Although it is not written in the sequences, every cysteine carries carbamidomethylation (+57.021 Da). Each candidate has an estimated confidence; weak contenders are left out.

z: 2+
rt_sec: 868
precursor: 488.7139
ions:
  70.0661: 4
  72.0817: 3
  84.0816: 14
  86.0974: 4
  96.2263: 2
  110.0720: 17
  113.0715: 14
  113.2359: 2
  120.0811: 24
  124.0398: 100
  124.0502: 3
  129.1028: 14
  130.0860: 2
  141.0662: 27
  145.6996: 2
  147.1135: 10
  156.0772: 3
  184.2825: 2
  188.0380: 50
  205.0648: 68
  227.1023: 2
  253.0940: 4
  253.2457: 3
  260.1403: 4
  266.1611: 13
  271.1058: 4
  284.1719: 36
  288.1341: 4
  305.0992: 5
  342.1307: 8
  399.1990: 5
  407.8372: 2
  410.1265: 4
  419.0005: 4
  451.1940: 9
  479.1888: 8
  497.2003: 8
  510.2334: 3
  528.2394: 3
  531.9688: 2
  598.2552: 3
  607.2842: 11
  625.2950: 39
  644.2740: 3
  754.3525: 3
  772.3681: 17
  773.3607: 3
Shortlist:
- GM(ox)FPEDHK [confident, 99%]
PTMs: oxidation on M2
Chemical formula: C42H61N11O14S
Monoisotopic mass: 975.4120 Da
Precursor mass error: +1.3 ppm
Intensity explained: 60%
Bond coverage: 6 of 7
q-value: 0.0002
Protein: Pyruvate decarboxylase (SMACR_03633, A0A8S9A2M8)
Residues: 98-105
Organism: Sordaria macrospora
Ions assigned:
  205.0648 b2
  625.2950 y5
  284.1719 y2
  141.0662 b2-CH4SO
  120.0811 immonium F
  110.0720 immonium H
  772.3681 y6
  129.1028 y1-H2O
  84.0816 immonium K-NH3
  266.1611 y2-H2O
  607.2842 y5-H2O
  147.1135 y1
  451.1940 y7-H2O++
  479.1888 internal PEDH
  342.1307 internal PED
  399.1990 y3
  70.0661 immonium P
  253.0940 internal DH
  288.1341 b3-CH4SO
  754.3525 y6-H2O
  528.2394 y4
  510.2334 y4-H2O
  227.1023 internal PE
  130.0860 y1-NH3

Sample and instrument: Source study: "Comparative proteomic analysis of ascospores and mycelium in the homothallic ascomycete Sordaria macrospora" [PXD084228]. Source species: Sordaria macrospora. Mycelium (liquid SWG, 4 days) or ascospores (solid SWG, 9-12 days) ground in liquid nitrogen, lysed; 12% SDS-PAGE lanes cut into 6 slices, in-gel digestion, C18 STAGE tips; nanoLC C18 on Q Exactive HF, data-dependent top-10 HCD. Conditions of this sample: genotype: wild type; medium: SWG medium. Proteolytic enzyme: trypsin. The peptide ions were fragmented by HCD; the mass spectrometer was Q Exactive HF.